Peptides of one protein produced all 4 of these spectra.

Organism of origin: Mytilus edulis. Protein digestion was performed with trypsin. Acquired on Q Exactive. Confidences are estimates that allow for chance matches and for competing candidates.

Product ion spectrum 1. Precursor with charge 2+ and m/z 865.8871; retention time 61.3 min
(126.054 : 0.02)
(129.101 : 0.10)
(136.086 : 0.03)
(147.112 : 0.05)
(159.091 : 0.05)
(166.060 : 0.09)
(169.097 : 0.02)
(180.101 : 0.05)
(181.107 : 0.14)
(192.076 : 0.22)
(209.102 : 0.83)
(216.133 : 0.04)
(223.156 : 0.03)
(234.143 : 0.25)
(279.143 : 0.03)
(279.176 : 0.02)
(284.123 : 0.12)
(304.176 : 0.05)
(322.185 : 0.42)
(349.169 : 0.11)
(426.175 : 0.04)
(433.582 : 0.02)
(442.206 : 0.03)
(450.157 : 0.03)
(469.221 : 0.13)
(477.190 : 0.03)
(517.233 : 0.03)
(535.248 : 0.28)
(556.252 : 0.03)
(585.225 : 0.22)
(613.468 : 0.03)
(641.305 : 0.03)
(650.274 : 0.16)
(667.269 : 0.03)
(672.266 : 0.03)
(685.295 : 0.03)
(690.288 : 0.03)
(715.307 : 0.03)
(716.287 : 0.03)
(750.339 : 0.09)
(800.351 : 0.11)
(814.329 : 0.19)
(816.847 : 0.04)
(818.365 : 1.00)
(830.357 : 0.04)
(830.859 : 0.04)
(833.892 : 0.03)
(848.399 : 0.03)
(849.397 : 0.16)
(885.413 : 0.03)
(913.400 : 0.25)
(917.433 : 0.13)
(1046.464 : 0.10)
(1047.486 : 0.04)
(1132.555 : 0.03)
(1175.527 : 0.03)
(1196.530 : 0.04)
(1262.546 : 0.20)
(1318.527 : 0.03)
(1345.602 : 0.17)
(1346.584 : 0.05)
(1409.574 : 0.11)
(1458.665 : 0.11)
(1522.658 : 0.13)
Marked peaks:
129.101: y1-H2O
147.112: y1
159.091: imm. W
169.097: int(PA)
181.107: a2
209.102: b2
216.133: y2-H2O
234.143: y2
284.123: int(PAD)
304.176: b3-H2O
322.185: b3
349.169: y3
469.221: b4
517.233: y4-H2O
535.248: y4
556.252: b5
585.225: int(PADWD)
650.274: y5
685.295: b6
750.339: b7-CH4SO
800.351: y7-H2O
814.329: b7
818.365: y7
830.357: y14++
830.859: y14++ M+1
885.413: a8
913.400: b8
917.433: y8
1046.464: y9
1175.527: y10
1196.530: b11
1262.546: y11
1409.574: y12
1458.665: y13-CH4SO
1522.658: y13
Putative IDs:
#1 AHLM(+15.99)SEEVPADWDSK 99%

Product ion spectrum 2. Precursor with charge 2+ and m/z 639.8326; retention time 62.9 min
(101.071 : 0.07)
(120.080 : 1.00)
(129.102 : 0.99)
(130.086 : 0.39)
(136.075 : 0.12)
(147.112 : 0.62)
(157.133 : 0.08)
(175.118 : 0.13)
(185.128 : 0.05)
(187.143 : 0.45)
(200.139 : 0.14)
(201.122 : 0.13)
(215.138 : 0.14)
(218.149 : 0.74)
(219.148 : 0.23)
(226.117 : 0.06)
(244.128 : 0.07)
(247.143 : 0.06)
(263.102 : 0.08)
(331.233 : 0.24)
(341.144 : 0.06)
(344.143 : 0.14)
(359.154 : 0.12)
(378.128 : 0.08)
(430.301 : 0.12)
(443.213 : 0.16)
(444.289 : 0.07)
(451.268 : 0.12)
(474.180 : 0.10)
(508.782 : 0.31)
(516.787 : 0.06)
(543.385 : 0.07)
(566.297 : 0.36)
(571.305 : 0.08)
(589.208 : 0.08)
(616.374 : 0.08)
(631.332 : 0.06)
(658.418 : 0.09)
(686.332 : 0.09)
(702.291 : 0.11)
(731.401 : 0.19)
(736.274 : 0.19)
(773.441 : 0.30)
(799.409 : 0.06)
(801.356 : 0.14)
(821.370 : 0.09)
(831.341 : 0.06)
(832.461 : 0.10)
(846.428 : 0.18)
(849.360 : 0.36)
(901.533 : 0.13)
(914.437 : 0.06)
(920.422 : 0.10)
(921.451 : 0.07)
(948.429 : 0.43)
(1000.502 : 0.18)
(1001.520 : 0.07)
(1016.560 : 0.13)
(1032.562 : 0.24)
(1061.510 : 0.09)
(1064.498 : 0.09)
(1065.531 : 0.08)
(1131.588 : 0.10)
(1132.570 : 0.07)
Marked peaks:
120.080: imm. F
129.102: y1-H2O
130.086: y1-NH3
147.112: y1
157.133: int(IA-CO)
185.128: int(IA)
200.139: y2-H2O
201.122: y2-NH3
218.149: y2
244.128: int(DK)
263.102: b2
331.233: y3
344.143: int(DDI)
359.154: int(N(+0.98)DK)
378.128: b3
430.301: y4
443.213: int(DDIV)
451.268: y8++
474.180: int(N(+0.98)DKD)
508.782: y9++
543.385: y5
566.297: y10++
658.418: y6
736.274: b6
773.441: y7
821.370: a7
849.360: b7
901.533: y8
948.429: b8
1016.560: y9
1061.510: b9
1131.588: y10
Putative IDs:
#1 FN(+0.98)DKDDIVIAK 99%

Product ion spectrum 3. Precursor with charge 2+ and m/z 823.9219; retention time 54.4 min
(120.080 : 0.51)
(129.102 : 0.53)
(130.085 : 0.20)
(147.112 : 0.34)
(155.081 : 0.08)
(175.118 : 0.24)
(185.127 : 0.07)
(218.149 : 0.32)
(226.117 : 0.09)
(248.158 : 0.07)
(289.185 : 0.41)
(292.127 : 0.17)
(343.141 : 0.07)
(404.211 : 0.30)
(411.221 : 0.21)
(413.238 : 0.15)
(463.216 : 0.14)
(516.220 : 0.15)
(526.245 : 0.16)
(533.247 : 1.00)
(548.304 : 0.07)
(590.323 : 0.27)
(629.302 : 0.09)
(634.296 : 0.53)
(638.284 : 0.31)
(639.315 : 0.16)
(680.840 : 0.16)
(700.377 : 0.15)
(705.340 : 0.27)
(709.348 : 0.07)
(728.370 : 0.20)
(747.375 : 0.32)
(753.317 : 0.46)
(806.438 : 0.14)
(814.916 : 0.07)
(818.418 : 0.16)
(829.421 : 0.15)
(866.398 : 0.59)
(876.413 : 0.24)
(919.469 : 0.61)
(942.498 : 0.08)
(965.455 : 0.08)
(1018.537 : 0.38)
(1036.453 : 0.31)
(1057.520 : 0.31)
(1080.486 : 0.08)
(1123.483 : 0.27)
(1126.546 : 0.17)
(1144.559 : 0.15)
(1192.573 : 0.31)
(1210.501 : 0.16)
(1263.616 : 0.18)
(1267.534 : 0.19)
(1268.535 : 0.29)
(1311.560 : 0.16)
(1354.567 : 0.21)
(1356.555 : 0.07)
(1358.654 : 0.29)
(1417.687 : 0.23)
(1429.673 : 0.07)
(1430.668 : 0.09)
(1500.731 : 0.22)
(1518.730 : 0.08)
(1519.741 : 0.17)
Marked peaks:
129.102: y1-H2O
130.085: y1-NH3
147.112: y1
155.081: int(GP)
218.149: y2
226.117: int(GPA)
289.185: y3
343.141: int(PAC(+71.04))
404.211: y4
629.302: b6
680.840: y13++
700.377: a7
705.340: y7
709.348: y14++
728.370: b7
814.916: p-H2O++
818.418: y8
829.421: b8
919.469: y9
942.498: b9
1018.537: y10
1057.520: b10
1126.546: b11-H2O
1144.559: b11
1192.573: y11
1263.616: y12
1358.654: b13
1417.687: y14
1429.673: b14
1430.668: b14 M+1
1500.731: b15
1518.730: y15
Putative IDs:
#1 KTGPAC(+71.04)VTLDSVDAAK 90%

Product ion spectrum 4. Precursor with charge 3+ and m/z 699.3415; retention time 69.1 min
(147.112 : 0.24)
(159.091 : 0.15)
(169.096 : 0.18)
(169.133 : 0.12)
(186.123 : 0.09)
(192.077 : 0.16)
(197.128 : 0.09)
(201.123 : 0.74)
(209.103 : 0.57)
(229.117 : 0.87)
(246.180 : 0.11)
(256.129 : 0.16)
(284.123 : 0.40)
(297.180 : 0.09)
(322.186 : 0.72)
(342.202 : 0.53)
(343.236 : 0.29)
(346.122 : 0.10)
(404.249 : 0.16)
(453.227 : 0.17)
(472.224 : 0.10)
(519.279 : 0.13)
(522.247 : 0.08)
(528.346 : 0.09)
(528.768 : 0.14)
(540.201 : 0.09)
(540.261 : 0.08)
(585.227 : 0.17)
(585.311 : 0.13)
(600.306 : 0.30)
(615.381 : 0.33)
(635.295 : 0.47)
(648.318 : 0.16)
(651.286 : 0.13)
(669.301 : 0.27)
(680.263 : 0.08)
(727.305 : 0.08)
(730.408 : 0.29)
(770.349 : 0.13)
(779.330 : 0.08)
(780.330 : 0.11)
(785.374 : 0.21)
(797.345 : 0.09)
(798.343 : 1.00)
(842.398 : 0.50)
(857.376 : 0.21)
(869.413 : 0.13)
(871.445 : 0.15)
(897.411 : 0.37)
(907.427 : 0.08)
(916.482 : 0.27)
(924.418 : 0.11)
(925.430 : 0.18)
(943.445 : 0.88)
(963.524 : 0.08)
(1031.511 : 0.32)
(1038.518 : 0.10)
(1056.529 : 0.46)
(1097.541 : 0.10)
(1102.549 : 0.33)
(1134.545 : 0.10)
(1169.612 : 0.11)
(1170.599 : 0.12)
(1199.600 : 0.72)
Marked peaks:
147.112: y1
159.091: imm. W
169.096: int(PA)
169.133: int(VP-CO)
197.128: int(VP)
201.123: int(EV-CO)
209.103: b2
229.117: int(EV)
246.180: y2
284.123: int(PAD)
322.186: b3
343.236: y3
346.122: int(SEE)
453.227: b4
522.247: b5-H2O
528.346: y4
540.261: b5
585.227: int(PADWD)
600.306: y10++
615.381: y5
651.286: b6-H2O
669.301: b6
730.408: y6
770.349: a7
780.330: b7-H2O
798.343: b7
869.413: a8
897.411: b8
916.482: y7
1031.511: y8
1102.549: y9
1199.600: y10
Putative IDs:
#1 AHLMSEEVPADWDSK(+57.02)PVK 90%

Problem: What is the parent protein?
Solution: Protein disulfide-isomerase (MEDL_49254, A0A8S3TYR7).

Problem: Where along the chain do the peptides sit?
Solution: KTGPACVTLDSVDAAK (128-143), AHLMSEEVPADWDSK (349-363), AHLMSEEVPADWDSKPVK (349-366), FNDKDDIVIAK (410-420).

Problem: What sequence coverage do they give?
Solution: Out of 497 residues, 45; that is 9%.